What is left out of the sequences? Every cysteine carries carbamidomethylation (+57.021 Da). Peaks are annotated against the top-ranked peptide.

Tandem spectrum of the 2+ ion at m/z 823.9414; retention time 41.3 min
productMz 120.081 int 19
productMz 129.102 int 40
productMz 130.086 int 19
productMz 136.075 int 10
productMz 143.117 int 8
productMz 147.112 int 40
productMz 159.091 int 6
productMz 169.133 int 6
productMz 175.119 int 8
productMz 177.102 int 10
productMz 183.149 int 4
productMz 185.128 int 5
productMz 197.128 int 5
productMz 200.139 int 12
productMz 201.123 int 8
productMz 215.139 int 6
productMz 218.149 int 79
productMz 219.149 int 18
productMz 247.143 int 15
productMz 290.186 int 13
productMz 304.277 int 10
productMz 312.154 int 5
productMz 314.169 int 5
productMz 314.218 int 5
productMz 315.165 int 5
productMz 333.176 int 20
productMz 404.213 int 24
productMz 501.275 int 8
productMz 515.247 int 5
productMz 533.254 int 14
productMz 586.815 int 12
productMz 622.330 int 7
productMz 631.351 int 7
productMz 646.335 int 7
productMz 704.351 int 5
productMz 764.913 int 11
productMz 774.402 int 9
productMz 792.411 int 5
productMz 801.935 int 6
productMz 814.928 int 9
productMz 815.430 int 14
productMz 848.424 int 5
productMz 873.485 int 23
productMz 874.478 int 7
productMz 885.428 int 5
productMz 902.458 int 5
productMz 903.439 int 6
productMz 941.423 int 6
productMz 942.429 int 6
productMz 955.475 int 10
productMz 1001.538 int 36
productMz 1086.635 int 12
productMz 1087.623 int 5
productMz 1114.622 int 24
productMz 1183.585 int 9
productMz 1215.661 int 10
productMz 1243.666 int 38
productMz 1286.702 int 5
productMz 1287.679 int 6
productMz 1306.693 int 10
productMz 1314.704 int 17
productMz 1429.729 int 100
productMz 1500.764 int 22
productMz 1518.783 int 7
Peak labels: 147.112 [y1]; 218.149 [y2]; 333.176 [y3]; 404.213 [y4]; 533.254 [y5]; 646.335 [y6]; 774.402 [y7]; 903.439 [y8]; 586.815 [y10²⁺]; 247.143 [b2]; 631.351 [b5]; 873.485 [b7]; 1001.538 [b8]; 501.275 [b8²⁺]; 1114.622 [b9]; 1243.666 [b10]; 622.330 [b10²⁺]; 1314.704 [b11]; 1429.729 [b12]; 1500.764 [b13]; 129.102 [y1-H2O]; 130.086 [y1-NH3]; 200.139 [y2-H2O]; 201.123 [y2-NH3]; 315.165 [y3-H2O]; 515.247 [y5-H2O]; 885.428 [y8-H2O]; 219.149 [a2]; 1286.702 [a11]; 814.928 [p-H2O²⁺]; 815.430 [p-NH3²⁺]; 314.169 [IEA internal]; 120.081 [F immonium]
Best candidate: VFLDRLEQIEADAK
Confidence: 99%
Also possible: none
PTMs: none
Molecular formula: C73H119N19O24
Bonds covered: 11 of 13
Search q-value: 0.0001
Protein match: protein-serine/threonine phosphatase (TGGT1_232340, S7WBN1)
Protein's organism: Toxoplasma gondii
Measured neutral mass: 1645.868 Da

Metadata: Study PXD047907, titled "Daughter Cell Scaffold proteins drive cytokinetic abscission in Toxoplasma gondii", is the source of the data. Derived from Toxoplasma gondii GT1. Conditions of this sample: material: tachyzoites. Proteins were cut into peptides with trypsin. Measured on Q Exactive.